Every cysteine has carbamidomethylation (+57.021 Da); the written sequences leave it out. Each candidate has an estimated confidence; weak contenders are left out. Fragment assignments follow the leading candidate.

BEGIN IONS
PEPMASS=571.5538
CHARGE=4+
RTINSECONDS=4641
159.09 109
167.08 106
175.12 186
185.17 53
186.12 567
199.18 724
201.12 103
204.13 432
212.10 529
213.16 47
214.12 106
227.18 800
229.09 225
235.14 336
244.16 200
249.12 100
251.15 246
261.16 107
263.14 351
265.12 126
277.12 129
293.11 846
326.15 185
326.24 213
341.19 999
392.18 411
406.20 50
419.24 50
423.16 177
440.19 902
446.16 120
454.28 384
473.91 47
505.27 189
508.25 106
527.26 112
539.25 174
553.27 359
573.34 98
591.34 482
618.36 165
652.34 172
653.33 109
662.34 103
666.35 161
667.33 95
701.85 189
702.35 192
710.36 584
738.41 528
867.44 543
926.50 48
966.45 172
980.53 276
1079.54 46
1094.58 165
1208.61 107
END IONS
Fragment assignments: 204.13 = y2, 341.19 = y3, 454.28 = y4, 591.34 = y5, 738.41 = y6, 867.44 = y7, 980.53 = y8, 1094.58 = y9, 1208.61 = y10, 710.36 = y12++, 473.91 = y12+++, 653.33 = y16+++, 227.18 = b2, 326.24 = b3, 618.36 = b5, 186.12 = y2-H2O, 701.85 = y12-NH3++, 199.18 = a2, 185.17 = internal LV-CO, 212.10 = internal PN, 213.16 = internal LV, 229.09 = internal NN, 235.14 = internal VY-CO, 249.12 = internal EF-CO, 251.15 = internal HL, 263.14 = internal VY, 265.12 = internal YE-CO, 277.12 = internal EF, 293.11 = internal YE, 326.15 = internal PNN, 392.18 = internal VYE, 440.19 = internal YEF, 527.26 = internal LEFH, 539.25 = internal VYEF, 553.27 = internal PNNNL
Shortlist:
1. LLVYEFVPNNNLEFHLHGK (confidence 0.99)
Modifications: none
Calculated mass: 2282.1848 Da
Error: +0.6 ppm
Cleavages seen: 13 of 18
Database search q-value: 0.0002
Observed mass: 2282.186 Da
Residues the ladder does not order: Y4-E5, F6-V7, P8-N9, G18-K19

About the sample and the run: Sampled organism(s): Arabidopsis thaliana. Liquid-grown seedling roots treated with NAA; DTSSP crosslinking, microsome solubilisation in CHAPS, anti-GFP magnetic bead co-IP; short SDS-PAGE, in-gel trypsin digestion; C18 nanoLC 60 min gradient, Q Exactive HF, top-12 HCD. Sample details: strain: Col-0; material: roots; treatment: naphthyl acetic acid; dose: 5 µM; time: 3 days after treatment (17 days growth); medium: 0.3x Murashige and Skoog, 1% sucrose, liquid; extract: anti-GFP co-immunoprecipitation of crosslinked microsomes. Protease used: trypsin.